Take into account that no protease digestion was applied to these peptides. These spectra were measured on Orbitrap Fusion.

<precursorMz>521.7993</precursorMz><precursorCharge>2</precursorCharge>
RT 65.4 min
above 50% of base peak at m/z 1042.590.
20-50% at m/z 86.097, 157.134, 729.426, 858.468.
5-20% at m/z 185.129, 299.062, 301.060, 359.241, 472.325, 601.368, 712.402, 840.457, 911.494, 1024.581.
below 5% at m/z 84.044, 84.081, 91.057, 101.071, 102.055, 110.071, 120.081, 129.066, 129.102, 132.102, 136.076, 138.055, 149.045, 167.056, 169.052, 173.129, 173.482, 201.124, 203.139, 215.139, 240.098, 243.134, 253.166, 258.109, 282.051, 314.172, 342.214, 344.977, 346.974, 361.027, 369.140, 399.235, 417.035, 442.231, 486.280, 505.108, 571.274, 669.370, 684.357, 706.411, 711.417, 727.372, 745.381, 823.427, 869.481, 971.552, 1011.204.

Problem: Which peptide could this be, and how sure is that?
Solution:
#1 ALEQELRAL | near certain

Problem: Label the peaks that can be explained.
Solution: 132.102 = y1 | 203.139 = y2 | 359.241 = y3 | 472.325 = y4 | 601.368 = y5 | 729.426 = y6 | 858.468 = y7 | 971.552 = y8 | 486.280 = y8++ | 185.129 = b2 | 314.172 = b3 | 442.231 = b4 | 571.274 = b5 | 684.357 = b6 | 840.457 = b7 | 911.494 = b8 | 342.214 = y3-NH3 | 711.417 = y6-H2O | 712.402 = y6-NH3 | 823.427 = b7-NH3 | 157.134 = a2 | 1042.590 = parent | 215.139 = int. LE-CO | 240.098 = int. EQ-H2O | 243.134 = int. LE | 258.109 = int. EQ | 399.235 = int. ELR | 84.044 = immonium E-H2O | 86.097 = immonium L/I | 101.071 = immonium Q | 102.055 = immonium E

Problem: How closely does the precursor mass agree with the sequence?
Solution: The error is +2.1 ppm, given a calculated m/z of 521.7982.

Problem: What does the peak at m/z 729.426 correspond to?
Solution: Assignment for m/z 729.426: y6, i.e. the last 6 residues (QELRAL), charge 1+.